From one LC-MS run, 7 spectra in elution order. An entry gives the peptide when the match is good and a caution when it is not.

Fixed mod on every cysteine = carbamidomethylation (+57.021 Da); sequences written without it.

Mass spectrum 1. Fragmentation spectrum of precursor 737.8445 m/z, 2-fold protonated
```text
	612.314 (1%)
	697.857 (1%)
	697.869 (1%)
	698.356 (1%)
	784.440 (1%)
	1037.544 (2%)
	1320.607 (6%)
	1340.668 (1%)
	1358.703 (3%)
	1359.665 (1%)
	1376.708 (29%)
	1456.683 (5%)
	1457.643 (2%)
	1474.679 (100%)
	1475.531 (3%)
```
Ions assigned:
784.440 → y(6)
1320.607 → y(11)
1037.544 → y(9)-H3PO4
1474.679 → precursor
Candidate sequences:
1. GPGQPSS[+79.9663]PQRLDR, 0.65
2. GPGQPS[+79.9663]SPQRLDR, 0.25
Too few site-determining ions to place the modification firmly.
Protein's organism: Homo sapiens

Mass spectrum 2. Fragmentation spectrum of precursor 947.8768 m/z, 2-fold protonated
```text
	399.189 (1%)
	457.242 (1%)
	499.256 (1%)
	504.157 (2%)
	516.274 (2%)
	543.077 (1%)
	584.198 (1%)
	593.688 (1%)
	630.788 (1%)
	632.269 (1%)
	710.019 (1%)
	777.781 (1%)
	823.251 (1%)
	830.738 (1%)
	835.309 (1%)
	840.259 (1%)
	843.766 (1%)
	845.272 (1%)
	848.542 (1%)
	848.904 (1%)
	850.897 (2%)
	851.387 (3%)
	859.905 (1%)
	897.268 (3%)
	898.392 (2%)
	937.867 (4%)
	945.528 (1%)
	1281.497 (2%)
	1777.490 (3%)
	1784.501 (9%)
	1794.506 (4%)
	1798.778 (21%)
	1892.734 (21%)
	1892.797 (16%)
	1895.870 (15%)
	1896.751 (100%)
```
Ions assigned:
516.274 → b(5)
1281.497 → y(13)-H3PO4
Candidate sequences:
1. ELVSSSSSGSDSDS[+79.9663]EVDK, 0.15
2. ELVSSSSSGSDS[+79.9663]DSEVDK, 0.10
3. ELVSSSSSGS[+79.9663]DSDSEVDK, 0.10
4. ELVSSSS[+79.9663]SGSDSDSEVDK, 0.10
5. something unlisted, 0.55
Too few site-determining ions to place the modification firmly.

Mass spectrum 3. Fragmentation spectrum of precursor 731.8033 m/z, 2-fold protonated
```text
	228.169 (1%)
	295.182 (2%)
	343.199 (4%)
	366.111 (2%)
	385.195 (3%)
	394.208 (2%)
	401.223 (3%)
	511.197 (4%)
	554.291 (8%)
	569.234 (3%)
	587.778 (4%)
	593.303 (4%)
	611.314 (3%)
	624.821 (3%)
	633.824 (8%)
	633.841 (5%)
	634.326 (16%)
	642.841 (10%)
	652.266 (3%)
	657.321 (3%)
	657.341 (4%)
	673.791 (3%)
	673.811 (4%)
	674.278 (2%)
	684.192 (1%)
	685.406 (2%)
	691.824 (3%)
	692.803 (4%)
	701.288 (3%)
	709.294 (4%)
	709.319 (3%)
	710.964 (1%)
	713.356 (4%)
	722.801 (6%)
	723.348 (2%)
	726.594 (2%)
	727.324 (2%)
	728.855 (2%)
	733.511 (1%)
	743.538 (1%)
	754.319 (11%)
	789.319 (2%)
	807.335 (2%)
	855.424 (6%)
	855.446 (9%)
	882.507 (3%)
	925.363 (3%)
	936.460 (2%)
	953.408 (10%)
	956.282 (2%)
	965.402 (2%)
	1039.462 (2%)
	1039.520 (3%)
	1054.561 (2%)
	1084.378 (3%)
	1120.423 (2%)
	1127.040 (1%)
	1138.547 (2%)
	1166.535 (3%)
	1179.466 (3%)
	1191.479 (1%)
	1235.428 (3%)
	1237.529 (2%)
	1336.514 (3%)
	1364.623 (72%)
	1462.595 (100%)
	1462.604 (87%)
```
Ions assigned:
652.266 → y(6)
709.294 → y(7)
953.408 → y(9)
1120.423 → y(10)
1235.428 → y(11)
228.169 → b(2)
343.199 → b(3)
754.319 → b(6)
965.402 → b(9)
554.291 → y(6)-H3PO4
611.314 → y(7)-H3PO4
855.446 → y(9)-H3PO4
569.234 → y(11)-H3PO4++
713.356 → b(7)-H3PO4
722.801 → precursor-H2O++
1462.595 → precursor
Candidate sequences:
1. KVDS[+79.9663]PFGPGS[+79.9663]PSK, 0.50
2. KVDS[+79.9663]PFGPGSPS[+79.9663]K, 0.40
Too few site-determining ions to place the modification firmly.
Protein's organism: Homo sapiens

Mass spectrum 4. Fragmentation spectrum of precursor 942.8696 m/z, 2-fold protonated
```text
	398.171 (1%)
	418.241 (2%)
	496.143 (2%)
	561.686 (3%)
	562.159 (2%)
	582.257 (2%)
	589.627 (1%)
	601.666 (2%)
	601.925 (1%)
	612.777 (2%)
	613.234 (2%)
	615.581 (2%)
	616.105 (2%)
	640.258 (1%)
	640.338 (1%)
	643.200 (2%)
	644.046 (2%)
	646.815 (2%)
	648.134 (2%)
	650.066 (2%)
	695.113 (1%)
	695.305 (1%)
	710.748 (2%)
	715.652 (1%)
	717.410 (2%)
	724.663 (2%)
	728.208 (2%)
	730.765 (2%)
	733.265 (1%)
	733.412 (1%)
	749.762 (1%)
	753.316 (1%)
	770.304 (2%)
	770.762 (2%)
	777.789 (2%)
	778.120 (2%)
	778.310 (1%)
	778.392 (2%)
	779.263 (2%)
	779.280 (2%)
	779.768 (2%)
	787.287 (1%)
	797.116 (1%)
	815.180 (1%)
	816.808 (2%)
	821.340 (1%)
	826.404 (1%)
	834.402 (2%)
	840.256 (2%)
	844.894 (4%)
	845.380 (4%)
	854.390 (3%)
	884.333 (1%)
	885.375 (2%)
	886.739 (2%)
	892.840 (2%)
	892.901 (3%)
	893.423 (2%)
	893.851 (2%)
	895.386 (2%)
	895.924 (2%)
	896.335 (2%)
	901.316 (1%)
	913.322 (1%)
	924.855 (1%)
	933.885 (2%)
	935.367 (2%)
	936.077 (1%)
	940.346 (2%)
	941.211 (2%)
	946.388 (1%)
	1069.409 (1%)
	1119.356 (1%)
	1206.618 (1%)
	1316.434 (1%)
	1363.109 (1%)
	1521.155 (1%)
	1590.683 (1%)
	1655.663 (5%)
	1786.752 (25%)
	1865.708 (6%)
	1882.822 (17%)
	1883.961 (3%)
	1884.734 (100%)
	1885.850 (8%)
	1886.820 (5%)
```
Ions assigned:
778.392 → y(6)
695.305 → y(11)++
1655.663 → y(13)
496.143 → b(5)
940.346 → b(9)
398.171 → b(5)-H3PO4
582.257 → b(7)-H3PO4
1884.734 → precursor
Candidate sequences:
1. GGDVS[+79.9663]PSPYS[+79.9663]SSSWRR, 0.40
2. GGDVS[+79.9663]PSPYSSSS[+79.9663]WRR, 0.15
3. GGDVS[+79.9663]PSPYSSS[+79.9663]SWRR, 0.15
4. GGDVS[+79.9663]PSPY[+79.9663]SSSSWRR, 0.10
5. something unlisted, 0.20
Too few site-determining ions to place the modification firmly.

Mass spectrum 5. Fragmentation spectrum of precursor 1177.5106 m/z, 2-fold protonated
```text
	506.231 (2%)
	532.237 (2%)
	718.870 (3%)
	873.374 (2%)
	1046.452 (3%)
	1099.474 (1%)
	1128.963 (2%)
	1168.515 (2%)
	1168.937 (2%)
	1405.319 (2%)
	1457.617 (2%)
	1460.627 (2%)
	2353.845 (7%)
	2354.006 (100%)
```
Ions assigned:
873.374 → y(7)
1099.474 → y(9)
1457.617 → y(13)
1168.515 → b(11)
532.237 → b(5)-H2O
2354.006 → precursor
Candidate sequences:
1. YTPTSPSYSPSSPEYTPTS[+79.9663]PK, 0.30
2. YTPTSPSYSPSSPEY[+79.9663]TPTSPK, 0.15
3. YTPTSPSYSPSSPEYT[+79.9663]PTSPK, 0.10
4. something unlisted, 0.45
Too few site-determining ions to place the modification firmly.

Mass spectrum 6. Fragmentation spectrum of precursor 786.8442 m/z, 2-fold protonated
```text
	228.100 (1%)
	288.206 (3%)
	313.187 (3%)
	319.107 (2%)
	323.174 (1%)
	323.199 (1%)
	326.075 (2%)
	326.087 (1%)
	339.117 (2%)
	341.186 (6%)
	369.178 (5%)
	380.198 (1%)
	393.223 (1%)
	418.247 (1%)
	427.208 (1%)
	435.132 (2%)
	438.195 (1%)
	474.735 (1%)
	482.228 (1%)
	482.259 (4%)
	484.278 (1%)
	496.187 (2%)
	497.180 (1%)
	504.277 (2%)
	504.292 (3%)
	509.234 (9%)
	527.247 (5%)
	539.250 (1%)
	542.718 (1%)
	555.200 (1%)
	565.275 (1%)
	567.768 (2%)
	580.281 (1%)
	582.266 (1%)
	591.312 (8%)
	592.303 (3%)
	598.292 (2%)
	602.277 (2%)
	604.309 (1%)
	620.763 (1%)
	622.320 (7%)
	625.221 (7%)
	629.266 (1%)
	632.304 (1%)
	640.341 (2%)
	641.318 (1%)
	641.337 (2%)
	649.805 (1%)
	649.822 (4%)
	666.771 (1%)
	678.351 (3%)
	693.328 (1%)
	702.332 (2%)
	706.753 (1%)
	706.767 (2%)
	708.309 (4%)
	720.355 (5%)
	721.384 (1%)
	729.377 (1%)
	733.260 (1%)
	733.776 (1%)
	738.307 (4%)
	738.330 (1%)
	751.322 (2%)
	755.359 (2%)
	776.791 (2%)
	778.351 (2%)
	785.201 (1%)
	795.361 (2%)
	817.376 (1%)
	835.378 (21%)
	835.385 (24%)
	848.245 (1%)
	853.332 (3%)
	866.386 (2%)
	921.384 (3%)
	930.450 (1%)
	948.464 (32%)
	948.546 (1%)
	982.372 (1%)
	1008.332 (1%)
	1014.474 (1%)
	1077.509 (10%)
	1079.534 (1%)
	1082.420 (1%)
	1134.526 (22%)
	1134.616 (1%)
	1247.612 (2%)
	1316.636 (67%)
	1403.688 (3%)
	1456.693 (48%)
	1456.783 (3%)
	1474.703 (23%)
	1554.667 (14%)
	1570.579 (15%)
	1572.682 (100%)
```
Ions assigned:
288.206 → y(2)
504.277 → y(4)
591.312 → y(5)
720.355 → y(6)
835.378 → y(7)
948.464 → y(8)
474.735 → y(8)++
1077.509 → y(9)
539.250 → y(9)++
1134.526 → y(10)
567.768 → y(10)++
1247.612 → y(11)
751.322 → y(13)++
326.075 → b(3)
625.221 → b(6)
738.307 → b(7)
853.332 → b(8)
982.372 → b(9)
817.376 → y(7)-H2O
930.450 → y(8)-H2O
1316.636 → y(12)-H3PO4
228.100 → b(3)-H3PO4
341.186 → b(4)-H3PO4
527.247 → b(6)-H3PO4
755.359 → b(8)-H3PO4
1572.682 → precursor
Candidate sequences:
1. ASS[+79.9663]LGEIDESSELR, 0.85
2. AS[+79.9663]SLGEIDESSELR, 0.15
Too few site-determining ions to place the modification firmly.
Mods: phosphorylation on S3 | Protein's organism: Homo sapiens

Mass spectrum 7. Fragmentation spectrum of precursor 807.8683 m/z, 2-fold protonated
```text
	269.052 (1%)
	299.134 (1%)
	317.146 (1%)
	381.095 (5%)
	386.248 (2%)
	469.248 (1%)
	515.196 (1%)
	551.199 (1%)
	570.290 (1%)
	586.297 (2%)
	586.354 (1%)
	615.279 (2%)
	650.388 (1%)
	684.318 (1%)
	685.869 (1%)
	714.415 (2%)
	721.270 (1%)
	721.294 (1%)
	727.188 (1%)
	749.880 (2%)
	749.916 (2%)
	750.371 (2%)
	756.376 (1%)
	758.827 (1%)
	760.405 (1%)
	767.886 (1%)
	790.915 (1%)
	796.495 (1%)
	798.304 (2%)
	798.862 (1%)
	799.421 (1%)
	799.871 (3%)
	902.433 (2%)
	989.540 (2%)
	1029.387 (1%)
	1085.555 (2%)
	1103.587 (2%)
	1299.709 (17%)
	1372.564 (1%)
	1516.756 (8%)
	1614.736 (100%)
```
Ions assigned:
586.354 → y(6)
796.495 → y(8)
381.095 → b(2)
551.199 → b(4)
1029.387 → b(8)
515.196 → b(8)++
721.270 → b(6)-H3PO4
798.862 → precursor-H2O++
1614.736 → precursor
Candidate sequences:
1. HY[+79.9663]GITS[+79.9663]PISLAAPK, 0.75
2. HY[+79.9663]GIT[+79.9663]SPISLAAPK, 0.15
Too few site-determining ions to place the modification firmly.
Protein's organism: Homo sapiens

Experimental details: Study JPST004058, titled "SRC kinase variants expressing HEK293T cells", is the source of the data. The sample material stems from Homo sapiens. Sample conditions: strain: HEK293T; material: cell lysate; extract: TiO2 phosphopeptide enrichment. Protease: trypsin.